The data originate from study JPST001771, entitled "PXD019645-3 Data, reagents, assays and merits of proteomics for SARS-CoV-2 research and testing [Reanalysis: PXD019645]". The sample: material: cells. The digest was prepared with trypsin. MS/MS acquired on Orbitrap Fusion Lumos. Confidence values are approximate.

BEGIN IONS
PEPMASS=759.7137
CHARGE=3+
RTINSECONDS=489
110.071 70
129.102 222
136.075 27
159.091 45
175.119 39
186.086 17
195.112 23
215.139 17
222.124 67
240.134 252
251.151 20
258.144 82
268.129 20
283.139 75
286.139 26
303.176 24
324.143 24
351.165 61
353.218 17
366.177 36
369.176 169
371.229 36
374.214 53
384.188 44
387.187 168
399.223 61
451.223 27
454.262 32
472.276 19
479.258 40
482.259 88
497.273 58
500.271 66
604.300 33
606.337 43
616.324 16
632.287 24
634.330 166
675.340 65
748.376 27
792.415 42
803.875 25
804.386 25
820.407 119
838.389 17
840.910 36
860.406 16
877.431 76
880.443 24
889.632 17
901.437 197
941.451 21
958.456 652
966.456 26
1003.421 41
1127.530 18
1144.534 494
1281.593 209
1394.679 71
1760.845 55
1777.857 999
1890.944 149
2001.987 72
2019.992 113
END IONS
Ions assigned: 110.071 (H immonium) | 159.091 (W immonium) | 175.119 (y1) | 186.086 (internal GQ) | 215.139 (internal TL) | 240.134 (b2-H2O) | 251.151 (internal LH) | 258.144 (b2) | 283.139 (internal PGQ) | 303.176 (y3) | 324.143 (internal HW) | 353.218 (internal KEL-H2O) | 369.176 (b3-H2O) | 371.229 (internal KEL) | 374.214 (y4) | 384.188 (internal PGQT) | 387.187 (b3) | 451.223 (y9++) | 472.276 (a4) | 482.259 (b4-H2O) | 497.273 (internal PGQTL) | 500.271 (b4) | 604.300 (y6) | 634.330 (internal PGQTLH) | 675.340 (y7) | 804.386 (y8) | 840.910 (y16++) | 901.437 (y9) | 958.456 (y10) | 1144.534 (y11) | 1281.593 (y12) | 1394.679 (y13) | 1760.845 (y17-NH3) | 1777.857 (y17) | 1890.944 (y18) | 2001.987 (y19-H2O) | 2019.992 (y19)
Assignment: EKELPGQTLHWGPEATEAAGR, probability 99%
Mods: none | Elemental formula: C99H153N29O33 | Calculated monoisotopic mass: 2276.1186 Da | Intensity explained: 80% | Observed mass: 2276.119 Da | Residues the ladder does not order: E1-K2, G6-T8, T16-E17, A19-G20